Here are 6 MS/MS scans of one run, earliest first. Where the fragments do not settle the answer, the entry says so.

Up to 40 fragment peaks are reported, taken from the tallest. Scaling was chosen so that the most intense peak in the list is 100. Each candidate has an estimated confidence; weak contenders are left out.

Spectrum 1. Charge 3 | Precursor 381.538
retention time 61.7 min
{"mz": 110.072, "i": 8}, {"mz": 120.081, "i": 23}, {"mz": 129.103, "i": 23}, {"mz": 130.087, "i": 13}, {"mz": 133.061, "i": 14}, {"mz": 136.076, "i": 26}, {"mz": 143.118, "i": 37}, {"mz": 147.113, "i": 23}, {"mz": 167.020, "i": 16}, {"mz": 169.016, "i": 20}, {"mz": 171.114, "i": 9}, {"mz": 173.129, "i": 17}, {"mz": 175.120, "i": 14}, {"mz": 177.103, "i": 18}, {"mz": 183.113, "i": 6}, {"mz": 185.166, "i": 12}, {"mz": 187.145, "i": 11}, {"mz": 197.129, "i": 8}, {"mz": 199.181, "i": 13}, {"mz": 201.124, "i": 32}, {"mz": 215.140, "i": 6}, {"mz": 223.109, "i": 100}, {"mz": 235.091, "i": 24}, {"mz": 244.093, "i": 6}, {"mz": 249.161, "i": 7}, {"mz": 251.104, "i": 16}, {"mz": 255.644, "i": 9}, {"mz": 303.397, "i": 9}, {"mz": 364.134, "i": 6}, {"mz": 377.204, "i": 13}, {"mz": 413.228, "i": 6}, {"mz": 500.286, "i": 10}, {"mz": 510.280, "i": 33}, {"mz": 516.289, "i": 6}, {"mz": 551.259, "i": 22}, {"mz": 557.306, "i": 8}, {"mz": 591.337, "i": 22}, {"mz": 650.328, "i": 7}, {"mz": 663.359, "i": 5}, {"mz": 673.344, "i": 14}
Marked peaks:
y1 175.120
y3 413.228
y4 510.280
y4^2 255.644
y5 673.344
b2 244.093
immonium H 110.072
immonium Y 136.076
Best match: DQIIYPHTR
Est. probability: 99%
Alternatives: n/a
Modifications: none; Calculated monoisotopic mass: 1141.5880 Da; Matched intensity: 17%; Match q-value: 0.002; Observed mass: 1141.592 Da; Order not shown by the fragments: D1-Q2, H7-T8

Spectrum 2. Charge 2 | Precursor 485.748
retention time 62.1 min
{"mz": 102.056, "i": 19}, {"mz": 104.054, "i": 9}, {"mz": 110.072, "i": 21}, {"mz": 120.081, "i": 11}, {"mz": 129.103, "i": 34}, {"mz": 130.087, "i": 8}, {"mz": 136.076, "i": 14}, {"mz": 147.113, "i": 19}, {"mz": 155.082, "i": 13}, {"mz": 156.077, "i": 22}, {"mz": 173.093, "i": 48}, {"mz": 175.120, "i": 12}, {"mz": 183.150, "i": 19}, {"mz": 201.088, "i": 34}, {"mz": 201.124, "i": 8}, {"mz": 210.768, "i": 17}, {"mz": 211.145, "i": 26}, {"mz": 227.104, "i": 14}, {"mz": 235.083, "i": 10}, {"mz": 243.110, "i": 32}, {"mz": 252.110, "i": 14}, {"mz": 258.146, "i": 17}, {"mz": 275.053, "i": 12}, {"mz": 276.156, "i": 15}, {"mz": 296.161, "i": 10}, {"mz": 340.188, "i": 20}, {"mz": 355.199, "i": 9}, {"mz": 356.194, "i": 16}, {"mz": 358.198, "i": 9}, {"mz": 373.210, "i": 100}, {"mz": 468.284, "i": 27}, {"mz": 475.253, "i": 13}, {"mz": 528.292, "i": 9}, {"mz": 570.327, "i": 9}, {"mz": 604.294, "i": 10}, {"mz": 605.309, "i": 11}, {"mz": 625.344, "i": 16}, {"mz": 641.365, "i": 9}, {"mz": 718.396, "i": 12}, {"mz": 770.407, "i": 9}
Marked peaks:
y1 147.113
y5 475.253
y6 604.294
b3 296.161
y1-H2O 129.103
y1-NH3 130.087
y2-NH3 201.124
immonium E 102.056
Best match: [Gln->pyro-Glu]-QLAAEGEAAK
Est. probability: 90%
Alternatives: n/a
Modifications: cyclisation to pyroglutamate on the N-terminus; Calculated monoisotopic mass: 969.4767 Da; Matched intensity: 16%; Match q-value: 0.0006; Observed mass: 969.481 Da; Order not shown by the fragments: Q1-A3, G6-A9

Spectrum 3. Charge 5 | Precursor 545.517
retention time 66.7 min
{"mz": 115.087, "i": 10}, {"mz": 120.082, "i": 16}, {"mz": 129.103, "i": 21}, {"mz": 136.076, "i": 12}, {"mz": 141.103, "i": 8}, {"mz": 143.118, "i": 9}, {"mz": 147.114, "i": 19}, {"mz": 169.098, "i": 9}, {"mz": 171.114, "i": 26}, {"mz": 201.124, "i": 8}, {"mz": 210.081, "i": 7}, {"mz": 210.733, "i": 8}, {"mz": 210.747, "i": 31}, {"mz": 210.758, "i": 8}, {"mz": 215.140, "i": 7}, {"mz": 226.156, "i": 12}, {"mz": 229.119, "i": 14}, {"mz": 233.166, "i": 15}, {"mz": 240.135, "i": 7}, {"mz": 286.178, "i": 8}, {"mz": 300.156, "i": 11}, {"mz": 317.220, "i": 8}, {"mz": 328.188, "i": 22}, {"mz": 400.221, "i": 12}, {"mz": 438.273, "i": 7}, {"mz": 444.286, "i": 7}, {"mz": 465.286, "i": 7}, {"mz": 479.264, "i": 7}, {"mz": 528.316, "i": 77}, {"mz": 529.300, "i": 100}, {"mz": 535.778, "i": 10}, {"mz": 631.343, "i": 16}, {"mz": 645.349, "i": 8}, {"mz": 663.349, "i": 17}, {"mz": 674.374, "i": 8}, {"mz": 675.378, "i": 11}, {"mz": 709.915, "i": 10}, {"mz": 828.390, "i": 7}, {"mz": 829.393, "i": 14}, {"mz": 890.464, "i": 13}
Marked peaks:
y1 147.114
y3^2 171.114
y4 438.273
y15^2 709.915
b3 240.135
b6 479.264
y1-H2O 129.103
y2-H2O 226.156
a2 115.087
Best match: AAPAPAAAPKPAPPPPAAGAPKPPPPPPPK
Est. probability: 60%
Alternatives: n/a
Observed mass: 2722.549 Da

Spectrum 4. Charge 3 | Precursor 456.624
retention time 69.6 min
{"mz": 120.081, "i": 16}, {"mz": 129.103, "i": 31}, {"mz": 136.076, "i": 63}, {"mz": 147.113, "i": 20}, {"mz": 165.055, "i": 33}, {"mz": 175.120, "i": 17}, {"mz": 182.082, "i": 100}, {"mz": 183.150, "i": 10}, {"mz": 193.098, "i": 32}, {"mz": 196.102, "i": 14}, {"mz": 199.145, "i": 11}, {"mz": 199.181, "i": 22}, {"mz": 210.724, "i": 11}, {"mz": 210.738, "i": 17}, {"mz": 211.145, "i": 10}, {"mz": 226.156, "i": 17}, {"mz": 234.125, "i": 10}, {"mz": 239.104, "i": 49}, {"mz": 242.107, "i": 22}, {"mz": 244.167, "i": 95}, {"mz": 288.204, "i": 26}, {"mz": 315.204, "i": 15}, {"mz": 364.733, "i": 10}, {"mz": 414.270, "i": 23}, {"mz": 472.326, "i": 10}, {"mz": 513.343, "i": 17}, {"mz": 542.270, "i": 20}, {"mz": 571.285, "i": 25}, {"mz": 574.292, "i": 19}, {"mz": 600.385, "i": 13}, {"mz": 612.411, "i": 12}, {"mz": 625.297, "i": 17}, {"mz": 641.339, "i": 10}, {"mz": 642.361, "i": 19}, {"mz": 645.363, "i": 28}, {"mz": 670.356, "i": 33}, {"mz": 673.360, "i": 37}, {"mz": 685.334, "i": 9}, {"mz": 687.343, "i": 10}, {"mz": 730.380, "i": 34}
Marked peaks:
y1 147.113
y2 244.167
y3 315.204
y4 414.270
y5 513.343
y6 612.411
y1-H2O 129.103
y2-H2O 226.156
a2 234.125
immonium F 120.081
Best match: NFRKPLVVVAPK
Est. probability: 99%
Alternatives: n/a
Modifications: none; Calculated monoisotopic mass: 1366.8449 Da; Matched intensity: 26%; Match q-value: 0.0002; Observed mass: 1366.850 Da; Order not shown by the fragments: N1-L6

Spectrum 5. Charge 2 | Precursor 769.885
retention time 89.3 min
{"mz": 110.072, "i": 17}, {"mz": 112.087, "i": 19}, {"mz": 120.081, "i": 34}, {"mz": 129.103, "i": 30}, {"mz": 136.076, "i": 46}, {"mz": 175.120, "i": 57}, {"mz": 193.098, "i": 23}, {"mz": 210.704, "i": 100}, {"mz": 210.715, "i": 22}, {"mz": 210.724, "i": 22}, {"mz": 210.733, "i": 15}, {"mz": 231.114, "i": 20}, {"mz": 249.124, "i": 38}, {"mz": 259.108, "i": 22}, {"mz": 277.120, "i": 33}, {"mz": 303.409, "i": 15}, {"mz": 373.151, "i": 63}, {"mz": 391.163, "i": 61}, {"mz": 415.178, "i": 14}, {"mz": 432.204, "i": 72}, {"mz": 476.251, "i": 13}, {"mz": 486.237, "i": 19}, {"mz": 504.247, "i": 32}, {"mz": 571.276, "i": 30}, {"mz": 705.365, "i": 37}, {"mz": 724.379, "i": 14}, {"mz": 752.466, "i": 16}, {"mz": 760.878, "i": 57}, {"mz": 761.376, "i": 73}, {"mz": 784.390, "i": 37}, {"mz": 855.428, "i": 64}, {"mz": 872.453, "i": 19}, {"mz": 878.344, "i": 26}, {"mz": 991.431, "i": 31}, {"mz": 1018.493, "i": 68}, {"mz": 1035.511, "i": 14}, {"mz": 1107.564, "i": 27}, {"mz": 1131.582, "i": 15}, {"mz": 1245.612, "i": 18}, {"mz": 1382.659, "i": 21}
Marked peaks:
y1 175.120
y3 432.204
y7 872.453
y8 1035.511
y11^2 705.365
b2 277.120
b3 391.163
b4 504.247
b9 1107.564
y3-NH3 415.178
y4-NH3 571.276
y6-NH3 784.390
y7-NH3 855.428
y8-NH3 1018.493
y9-NH3 1131.582
y10-NH3 1245.612
b2-H2O 259.108
b3-H2O 373.151
b4-H2O 486.237
a2 249.124
a4 476.251
parent-H2O^2 760.878
parent-NH3^2 761.376
immonium R-NH3 112.087
immonium F 120.081
immonium Y 136.076
Best match: EFNLYANVRPC[Carbamidomethyl]R
Est. probability: 99%
Alternatives: n/a
Modifications: carbamidomethylation on C11; Calculated monoisotopic mass: 1537.7460 Da; Matched intensity: 72%; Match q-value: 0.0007; Observed mass: 1537.755 Da; Order not shown by the fragments: A6-R9, P10-C11

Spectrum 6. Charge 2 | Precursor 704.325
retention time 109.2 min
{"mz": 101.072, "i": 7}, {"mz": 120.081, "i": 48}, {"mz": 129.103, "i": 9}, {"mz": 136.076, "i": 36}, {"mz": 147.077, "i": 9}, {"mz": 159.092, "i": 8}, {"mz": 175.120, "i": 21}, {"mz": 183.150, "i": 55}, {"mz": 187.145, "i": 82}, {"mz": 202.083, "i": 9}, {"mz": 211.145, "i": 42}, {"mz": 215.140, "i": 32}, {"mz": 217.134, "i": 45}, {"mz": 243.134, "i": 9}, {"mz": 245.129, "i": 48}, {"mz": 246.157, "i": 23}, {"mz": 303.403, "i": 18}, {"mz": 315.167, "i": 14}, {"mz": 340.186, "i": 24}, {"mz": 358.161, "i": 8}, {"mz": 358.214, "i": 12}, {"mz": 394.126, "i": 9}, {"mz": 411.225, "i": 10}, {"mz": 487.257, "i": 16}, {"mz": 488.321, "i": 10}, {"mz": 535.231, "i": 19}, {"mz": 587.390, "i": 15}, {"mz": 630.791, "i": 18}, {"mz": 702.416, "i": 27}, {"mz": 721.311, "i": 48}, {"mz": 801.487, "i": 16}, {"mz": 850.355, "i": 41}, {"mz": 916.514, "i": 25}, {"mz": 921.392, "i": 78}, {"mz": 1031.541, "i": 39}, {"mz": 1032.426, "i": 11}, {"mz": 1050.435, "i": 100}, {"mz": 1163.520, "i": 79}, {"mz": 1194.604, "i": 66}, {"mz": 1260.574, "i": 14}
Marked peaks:
y1 175.120
y2 246.157
y4 535.231
y5 721.311
y6 850.355
y7 921.392
y8 1050.435
y9 1163.520
y10 1260.574
y10^2 630.791
b2 245.129
b3 358.214
b4 487.257
y8-H2O 1032.426
a2 217.134
internal PL-CO 183.150
internal PL 211.145
internal LE 243.134
internal PLE 340.186
internal PLEA 411.225
immonium F 120.081
immonium W 159.092
Best match: FPLEAEWC[Carbamidomethyl]EAR
Est. probability: 99%
Alternatives: n/a
Modifications: carbamidomethylation on C8; Calculated monoisotopic mass: 1406.6289 Da; Matched intensity: 64%; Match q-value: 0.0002; Observed mass: 1406.635 Da; Order not shown by the fragments: C8-E9
Likely also present: TLYDDVDVVTIR/2 at m/z 704.87, with b2 215.140, y4 488.321, y5 587.390, y6 702.416, y7 801.487, y8 916.514, y9 1031.541, y10 1194.604

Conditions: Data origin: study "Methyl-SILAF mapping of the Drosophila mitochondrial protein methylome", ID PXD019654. Derived from Drosophila melanogaster. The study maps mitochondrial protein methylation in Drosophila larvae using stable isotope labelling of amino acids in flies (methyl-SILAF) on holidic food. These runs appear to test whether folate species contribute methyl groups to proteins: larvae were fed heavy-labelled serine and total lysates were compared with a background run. Peptides were produced with trypsin as the protease. Frag. method: HCD.